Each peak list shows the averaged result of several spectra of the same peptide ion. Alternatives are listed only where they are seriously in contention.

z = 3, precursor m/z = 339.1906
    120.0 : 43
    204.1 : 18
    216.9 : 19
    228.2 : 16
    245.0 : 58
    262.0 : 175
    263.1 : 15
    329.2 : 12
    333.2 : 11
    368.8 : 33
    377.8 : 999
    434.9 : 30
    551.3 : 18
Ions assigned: b2-NH3 = 245.0, b2 = 262.0, y7-H2O(2+) = 368.8, y7(2+) = 377.8, y8(2+) = 434.9
Peptide: FNPPKVEGK - high
Modified residues: none | Elemental formula: C47H74N12O13 | Theoretical neutral mass: 1014.5498 Da | Explained intensity: 89% | Cleavages seen: 2 of 8 | Organism: Escherichia coli | Order not shown by the fragments: P3-K9

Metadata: Origin (species): Escherichia coli. For these spectra the fragmentation method was CID. The fragment scans are low resolution (about ±0.5 m/z).